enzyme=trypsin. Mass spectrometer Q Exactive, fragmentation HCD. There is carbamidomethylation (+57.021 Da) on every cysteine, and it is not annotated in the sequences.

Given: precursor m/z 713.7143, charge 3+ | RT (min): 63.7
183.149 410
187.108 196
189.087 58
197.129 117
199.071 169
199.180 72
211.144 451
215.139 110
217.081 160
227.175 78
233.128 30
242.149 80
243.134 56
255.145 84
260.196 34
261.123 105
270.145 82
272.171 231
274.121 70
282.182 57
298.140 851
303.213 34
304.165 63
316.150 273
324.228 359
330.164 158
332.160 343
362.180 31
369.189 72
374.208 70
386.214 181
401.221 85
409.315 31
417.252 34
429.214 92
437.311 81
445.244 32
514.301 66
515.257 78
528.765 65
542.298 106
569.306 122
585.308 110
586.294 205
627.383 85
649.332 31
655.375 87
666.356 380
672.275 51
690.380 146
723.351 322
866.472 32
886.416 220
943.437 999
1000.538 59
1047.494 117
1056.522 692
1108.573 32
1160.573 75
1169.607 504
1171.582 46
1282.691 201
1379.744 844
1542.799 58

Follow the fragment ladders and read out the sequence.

At charge 3+, a precursor m/z of 713.7143 gives a neutral mass of 2138.121 Da.

With water plus a proton (19.018) as the starting point, the y ladder from the C-terminus reads:
y2 272.171: +253.153 = a gap consistent with P + R
y3 386.214: +114.043 = N
y4 515.257: +129.043 = E
y5 586.294: +71.037 = A
y6 723.351: +137.057 = H
y7 886.416: +163.065 = Y
y8 943.437: +57.021 = G
y9 1056.522: +113.085 = L/I
y10 1169.607: +113.085 = L/I
y11 1282.691: +113.084 = L/I
y12 1379.744: +97.053 = P
y13 1542.799: +163.055 = Y
Mass difference, last y ion to MH+: 596.33 = a stretch that the mass alone does not identify

b-ion ladder, read starting at the N-terminus, from a single proton (1.007):
b2 187.108: +186.101 = a gap consistent with S + V
b3 316.150: +129.042 = E

The complement of y 1542.799 lies 281.19 from b 316.150: a stretch that the mass alone does not identify

These singly charged ions give only part of the sequence: <gap 186.101>E<gap 281.19>YPLLLGYHAEN<gap 253.153>. L = Leu or Ile.

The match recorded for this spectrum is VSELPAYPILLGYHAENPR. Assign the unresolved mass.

186.101: VS, 186.100 by calculation
281.19: LPA, 281.174 by calculation
253.153: PR, 253.154 by calculation
Its calculated mass is 2138.116 Da, and the precursor gives 2138.121.

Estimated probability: 0.99
Peak annotations:
183.149 int LP-CO
187.108 b2
189.087 int SE-CO
199.071 int SE-H2O
199.180 int IL-CO
211.144 int LP
215.139 int EL-CO
217.081 int SE
227.175 int IL
233.128 int YP-CO
243.134 int EL
255.145 y2-NH3
261.123 int YP
272.171 y2
282.182 int LPA
298.140 b3-H2O
316.150 b3
324.228 int PIL
330.164 int SEL
332.160 int PAY
362.180 y6 2+
369.189 y3-NH3
374.208 int YPI
386.214 y3
429.214 int PAYP
437.311 int PILL
445.244 int LPAY
515.257 y4
528.765 y9 2+
542.298 int PAYPI
585.308 y10 2+
586.294 y5
690.380 y12 2+
723.351 y6
886.416 y7
943.437 y8
1056.522 y9
1169.607 y10
1282.691 y11
1379.744 y12
1542.799 y13